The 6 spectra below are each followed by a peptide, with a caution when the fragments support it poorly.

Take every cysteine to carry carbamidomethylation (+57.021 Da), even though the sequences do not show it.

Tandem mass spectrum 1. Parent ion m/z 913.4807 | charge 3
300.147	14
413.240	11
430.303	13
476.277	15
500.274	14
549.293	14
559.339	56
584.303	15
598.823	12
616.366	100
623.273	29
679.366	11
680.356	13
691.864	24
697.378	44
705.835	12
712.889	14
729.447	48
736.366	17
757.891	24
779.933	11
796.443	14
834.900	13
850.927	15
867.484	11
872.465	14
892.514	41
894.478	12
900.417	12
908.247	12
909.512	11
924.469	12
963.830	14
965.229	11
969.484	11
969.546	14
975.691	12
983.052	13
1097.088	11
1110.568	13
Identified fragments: 413.240 b4, 430.303 y4, 559.339 y5, 584.303 b6, 616.366 y6, 679.366 b7-H2O, 680.356 b7-NH3, 697.378 b7, 729.447 y7, 796.443 b8, 867.484 b9, 892.514 y8
Top candidate: EAVLNGLVATEVWMWFYIGEIIGK
Match confidence: about even, 45%
Alternative assignments: EAVLNGLVATEVWMWFYIGEILGK - about even, 45%
The I/L forms fit the peaks equally well.

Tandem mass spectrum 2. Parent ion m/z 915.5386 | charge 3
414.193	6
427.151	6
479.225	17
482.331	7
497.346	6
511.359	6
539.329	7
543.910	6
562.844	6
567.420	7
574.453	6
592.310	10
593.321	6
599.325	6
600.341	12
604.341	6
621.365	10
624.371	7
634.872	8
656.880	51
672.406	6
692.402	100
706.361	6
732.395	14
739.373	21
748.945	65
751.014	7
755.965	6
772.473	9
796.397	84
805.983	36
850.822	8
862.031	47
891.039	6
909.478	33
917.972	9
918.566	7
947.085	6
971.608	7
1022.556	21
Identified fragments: 414.193 b4, 479.225 y4, 592.310 y5, 600.341 b12++, 656.880 b13++, 692.402 b14++, 732.395 y7-CH4SO, 739.373 y6, 748.945 b15++, 796.397 y7, 862.031 b17++, 909.478 y8, 918.566 b18++, 1022.556 y9
Top candidate: VQDAFAAAKLLALALIILLGFIQM[Oxidation]GK
Match confidence: highly likely, 90%
Elemental formula: C130H218N30O32S
Precursor mass error: -4.9 ppm
Matched intensity: 70%
Bond coverage: 11 of 25
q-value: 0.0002
Protein: Large neutral amino acids transporter small subunit 1 (Slc7a5, Q63016)
Position in protein: 197-222

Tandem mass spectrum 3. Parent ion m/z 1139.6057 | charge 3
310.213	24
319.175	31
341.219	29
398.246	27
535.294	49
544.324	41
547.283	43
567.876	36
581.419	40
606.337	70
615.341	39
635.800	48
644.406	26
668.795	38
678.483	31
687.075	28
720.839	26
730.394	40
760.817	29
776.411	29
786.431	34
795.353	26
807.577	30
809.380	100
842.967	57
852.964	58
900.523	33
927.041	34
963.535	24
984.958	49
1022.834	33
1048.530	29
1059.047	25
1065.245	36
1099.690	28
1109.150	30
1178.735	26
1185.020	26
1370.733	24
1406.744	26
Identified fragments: 319.175 y3, 341.219 b3, 398.246 b4, 535.294 b5, 547.283 y5, 606.337 b6, 635.800 y11++, 809.380 y7, 842.967 b15-H2O++
Top candidate: NILGHAFYQLVVVFTLLFAGEKFFDIDSGR
Match confidence: highly likely, 90%
Elemental formula: C164H242N38O42
Precursor mass error: -0.5 ppm
Matched intensity: 31%
Bond coverage: 8 of 29
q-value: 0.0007
Protein: Plasma membrane calcium-transporting ATPase 1 (Atp2b1, P11505)
Position in protein: 931-960

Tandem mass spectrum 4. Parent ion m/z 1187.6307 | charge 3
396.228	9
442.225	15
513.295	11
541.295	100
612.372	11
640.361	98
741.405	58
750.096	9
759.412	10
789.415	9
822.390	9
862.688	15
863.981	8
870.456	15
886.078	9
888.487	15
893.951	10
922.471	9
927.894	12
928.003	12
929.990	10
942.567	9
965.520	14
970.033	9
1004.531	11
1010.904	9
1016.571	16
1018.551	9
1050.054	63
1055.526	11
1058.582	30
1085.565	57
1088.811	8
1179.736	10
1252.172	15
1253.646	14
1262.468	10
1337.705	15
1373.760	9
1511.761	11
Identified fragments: 442.225 b4, 541.295 b5, 612.372 a6, 640.361 b6, 741.405 b7, 870.456 b8-H2O, 888.487 b8, 1050.054 y20++, 1058.582 b10, 1085.565 y21++, 1252.172 y24++, 1373.760 b13-H2O
Top candidate: AEQLVVTFVAGYIAGVFCAIVSHPADSVVSVLNK
Match confidence: about even, 60%

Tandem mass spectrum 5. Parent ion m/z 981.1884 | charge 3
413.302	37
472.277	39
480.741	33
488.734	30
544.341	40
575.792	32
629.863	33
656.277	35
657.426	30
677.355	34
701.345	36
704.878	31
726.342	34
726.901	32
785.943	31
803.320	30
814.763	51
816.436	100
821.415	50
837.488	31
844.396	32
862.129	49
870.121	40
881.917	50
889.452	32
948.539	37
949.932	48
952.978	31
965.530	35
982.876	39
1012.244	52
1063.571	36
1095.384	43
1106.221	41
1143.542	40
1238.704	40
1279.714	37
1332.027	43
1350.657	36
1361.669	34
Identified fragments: 488.734 y9++, 544.341 b5, 657.426 b6, 816.436 y8
Top candidate: ILIFGLLEETALAAFLSYCPGM[Oxidation]GVALR
Match confidence: about even, 55%

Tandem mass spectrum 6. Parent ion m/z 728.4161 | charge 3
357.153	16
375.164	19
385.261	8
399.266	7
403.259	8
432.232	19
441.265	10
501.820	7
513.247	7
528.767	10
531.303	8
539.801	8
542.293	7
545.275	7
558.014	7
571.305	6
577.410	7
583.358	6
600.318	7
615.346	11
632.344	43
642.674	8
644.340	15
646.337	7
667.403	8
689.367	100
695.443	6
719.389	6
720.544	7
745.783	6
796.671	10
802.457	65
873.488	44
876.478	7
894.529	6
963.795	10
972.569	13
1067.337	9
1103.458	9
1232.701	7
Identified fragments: 357.153 b3-H2O, 375.164 b3, 432.232 y3, 531.303 y4, 545.275 b5, 632.344 y5, 644.340 b6, 689.367 y6, 802.457 y7, 873.488 y8, 972.569 y9
Top candidate: STWLGVAALGLAAVALGTVAWR
Match confidence: highly likely, 90%
Elemental formula: C102H163N27O26
Precursor mass error: +0.1 ppm
Matched intensity: 61%
Bond coverage: 10 of 21
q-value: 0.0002
Protein: Mitochondrial amidoxime reducing component 2 (Mtarc2, O88994)
Position in protein: 20-41

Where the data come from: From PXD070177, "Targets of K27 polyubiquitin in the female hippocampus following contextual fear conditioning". The sample was obtained from Rattus norvegicus. Sample details: strain: Sprague-Dawley; material: dorsal hippocampus CA1; extract: K27 polyubiquitin immunoprecipitation; sex: female. The digesting enzyme was trypsin. Instrument used: Bruker Daltonics timsTOF series.